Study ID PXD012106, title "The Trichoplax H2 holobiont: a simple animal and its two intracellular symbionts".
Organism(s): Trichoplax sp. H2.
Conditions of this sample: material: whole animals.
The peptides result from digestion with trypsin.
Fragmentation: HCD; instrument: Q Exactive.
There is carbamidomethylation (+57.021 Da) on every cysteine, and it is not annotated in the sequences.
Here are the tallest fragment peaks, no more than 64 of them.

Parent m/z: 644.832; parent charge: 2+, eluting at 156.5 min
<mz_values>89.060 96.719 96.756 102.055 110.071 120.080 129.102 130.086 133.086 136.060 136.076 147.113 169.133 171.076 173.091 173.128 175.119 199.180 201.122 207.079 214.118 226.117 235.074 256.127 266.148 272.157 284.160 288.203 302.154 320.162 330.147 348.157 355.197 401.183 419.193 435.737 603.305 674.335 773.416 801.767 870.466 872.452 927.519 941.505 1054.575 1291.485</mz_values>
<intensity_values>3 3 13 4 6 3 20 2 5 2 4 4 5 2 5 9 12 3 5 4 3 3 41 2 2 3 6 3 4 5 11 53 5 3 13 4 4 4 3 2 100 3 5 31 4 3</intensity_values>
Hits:
* M[Oxidation]SLAPVAGELER: 99%
Formula: C54H93N15O19S
Calculated mass: 1287.6493 Da
Intensity explained: 73%
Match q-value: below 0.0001
Neutral mass: 1287.649 Da
Residues whose order the peaks leave open: M1-S2, V6-A7, G8-E11
Peak labels:
870.47: y8
348.16: b3
235.07: b2
941.51: y9
419.19: b4
175.12: y1
330.15: b3-H2O
173.13: internal SL-CO
284.16: b3-CH4SO
320.16: a3
201.12: internal SL
355.20: b4-CH4SO
435.74: y8^2
207.08: a2
603.31: y5
1054.58: y10
102.06: imm(E)
773.42: y7
401.18: b4-H2O
171.08: b2-CH4SO